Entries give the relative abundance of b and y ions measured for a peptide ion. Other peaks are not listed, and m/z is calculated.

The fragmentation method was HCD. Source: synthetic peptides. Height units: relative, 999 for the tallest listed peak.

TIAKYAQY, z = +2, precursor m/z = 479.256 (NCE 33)
#1 182.081 [919] = y1
#2 215.139 [450] = b2
#3 286.176 [40] = b3
#4 310.140 [140] = y2
#5 381.177 [40] = y3
#6 544.240 [50] = y4
#7 577.334 [110] = b5
#8 648.372 [100] = b6
#9 672.335 [150] = y5
#10 743.372 [999] = y6
#11 776.430 [70] = b7

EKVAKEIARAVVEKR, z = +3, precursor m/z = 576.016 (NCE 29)
#1 175.119 [143] = y1
#2 258.145 [61] = b2
#3 303.214 [285] = y2
#4 357.213 [143] = b3
#5 428.250 [20] = b4
#6 464.788 [20] = y8++
#7 521.330 [122] = y9++
#8 531.325 [20] = y4
#9 585.851 [224] = y10++
#10 647.896 [20] = b12++
#11 649.899 [285] = y11++
#12 685.417 [836] = y12++
#13 701.430 [20] = y6
#14 712.417 [102] = b13++
#15 734.952 [999] = y13++
#16 776.464 [20] = b14++

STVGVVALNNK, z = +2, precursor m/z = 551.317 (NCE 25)
#1 147.113 [20] = y1
#2 189.087 [260] = b2
#3 261.156 [50] = y2
#4 288.155 [50] = b3
#5 345.177 [220] = b4
#6 375.199 [160] = y3
#7 379.232 [30] = y7++
#8 444.245 [200] = b5
#9 457.277 [270] = y9++
#10 488.283 [200] = y4
#11 507.801 [20] = y10++
#12 543.314 [50] = b6
#13 559.320 [480] = y5
#14 614.351 [30] = b7
#15 658.388 [999] = y6
#16 727.435 [10] = b8
#17 757.457 [200] = y7
#18 814.478 [949] = y8
#19 913.547 [310] = y9

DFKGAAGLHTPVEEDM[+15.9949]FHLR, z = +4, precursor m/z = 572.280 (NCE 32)
#1 175.119 [422] = y1
#2 213.135 [103] = y3++
#3 263.103 [103] = b2
#4 286.669 [62] = y4++
#5 288.203 [422] = y2
#6 360.187 [309] = y5++
#7 417.700 [165] = y6++
#8 425.262 [443] = y3
#9 430.205 [278] = y10+++
#10 448.219 [51] = b4
#11 449.233 [546] = b9++
#12 499.756 [371] = b10++
#13 519.256 [103] = b5
#14 546.743 [144] = y8++
#15 547.268 [51] = y13+++
#16 590.293 [196] = b6
#17 596.277 [165] = y9++
#18 597.817 [62] = b12++
#19 632.640 [463] = y17+++
#20 644.803 [999] = y10++
#21 647.315 [288] = b7
#22 662.338 [165] = b13++
#23 675.339 [175] = y18+++
#24 695.327 [268] = y11++
#25 719.366 [185] = y5
#26 726.859 [124] = b14++
#27 760.399 [443] = b8
#28 763.856 [41] = y12++
#29 784.373 [227] = b15++
#30 834.393 [134] = y6
#31 884.428 [134] = y15++
#32 897.458 [51] = b9
#33 963.435 [206] = y7
#34 998.505 [103] = b10
#35 1092.478 [340] = y8
#36 1288.599 [51] = y10

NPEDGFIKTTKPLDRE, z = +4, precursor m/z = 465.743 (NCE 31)
#1 148.060 [26] = y1
#2 212.103 [26] = b2
#3 304.162 [105] = y2
#4 315.166 [907] = y5++
#5 363.208 [105] = y9+++
#6 379.214 [92] = y6++
#7 400.903 [26] = y10+++
#8 411.215 [79] = b11+++
#9 419.188 [171] = y3
#10 429.738 [39] = y7++
#11 449.926 [26] = y11+++
#12 468.933 [263] = y12+++
#13 480.261 [421] = y8++
#14 481.261 [53] = b13+++
#15 507.275 [197] = y13+++
#16 532.273 [263] = y4
#17 550.290 [118] = y14+++
#18 582.640 [329] = y15+++
#19 600.851 [105] = y10++
#20 629.325 [999] = y5
#21 674.385 [39] = y11++
#22 702.896 [158] = y12++
#23 757.420 [53] = y6
#24 760.409 [118] = y13++
#25 824.931 [66] = y14++
#26 858.468 [53] = y7
#27 959.516 [53] = y8

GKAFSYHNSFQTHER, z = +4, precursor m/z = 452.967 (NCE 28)
#1 175.119 [70] = y1
#2 186.124 [220] = b2
#3 221.114 [60] = y3++
#4 257.161 [50] = b3
#5 271.638 [60] = y4++
#6 304.162 [110] = y2
#7 335.667 [10] = y5++
#8 380.514 [20] = b10+++
#9 385.848 [100] = y9+++
#10 396.195 [40] = b7++
#11 409.201 [30] = y6++
#12 440.202 [80] = y10+++
#13 441.220 [200] = y3
#14 452.717 [150] = y7++
#15 453.217 [999] = b8++
#16 469.213 [160] = y11+++
#17 491.261 [20] = b5
#18 496.733 [50] = b9++
#19 509.739 [180] = y8++
#20 518.236 [290] = y12+++
#21 541.915 [549] = y13+++
#22 570.267 [50] = b10++
#23 578.268 [300] = y9++
#24 634.296 [20] = b11++
#25 654.325 [40] = b6
#26 659.800 [90] = y10++
#27 670.327 [140] = y5
#28 703.316 [509] = y11++
#29 776.850 [80] = y12++
#30 817.395 [50] = y6
#31 904.427 [70] = y7
#32 905.426 [30] = b8
#33 1018.470 [70] = y8
#34 1139.527 [10] = b10

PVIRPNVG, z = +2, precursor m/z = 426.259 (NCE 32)
#1 197.128 [250] = b2
#2 339.208 [100] = b6++
#3 386.203 [100] = y4
#4 542.305 [120] = y5
#5 655.389 [999] = y6
#6 677.409 [290] = b6
#7 754.457 [709] = y7

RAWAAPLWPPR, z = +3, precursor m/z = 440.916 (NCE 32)
#1 175.119 [290] = y1
#2 185.116 [60] = y3++
#3 228.146 [10] = b2
#4 243.135 [20] = b4++
#5 272.172 [150] = y2
#6 278.156 [20] = y4++
#7 278.653 [30] = b5++
#8 327.180 [10] = b6++
#9 369.224 [779] = y3
#10 383.224 [40] = y6++
#11 383.722 [20] = b7++
#12 414.225 [30] = b3
#13 476.761 [20] = b8++
#14 485.262 [360] = b4
#15 555.304 [589] = y4
#16 556.299 [999] = b5
#17 653.352 [20] = b6
#18 668.388 [170] = y5
#19 765.441 [180] = y6
#20 766.436 [360] = b7
#21 952.515 [10] = b8

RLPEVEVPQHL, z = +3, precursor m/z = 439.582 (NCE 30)
#1 132.102 [30] = y1
#2 247.640 [350] = y4++
#3 248.648 [40] = b4++
#4 269.161 [719] = y2
#5 270.192 [170] = b2
#6 297.174 [30] = y5++
#7 298.182 [10] = b5++
#8 362.703 [40] = b6++
#9 397.219 [50] = y3
#10 494.272 [859] = y4
#11 496.288 [919] = b4
#12 593.341 [180] = y5
#13 595.356 [490] = b5
#14 722.383 [60] = y6
#15 724.399 [999] = b6
#16 823.467 [50] = b7

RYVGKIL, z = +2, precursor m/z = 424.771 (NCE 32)
#1 132.102 [70] = y1
#2 245.186 [90] = y2
#3 302.682 [20] = b5++
#4 320.172 [30] = b2
#5 359.224 [300] = b6++
#6 419.240 [80] = b3
#7 476.262 [300] = b4
#8 604.357 [999] = b5
#9 717.441 [60] = b6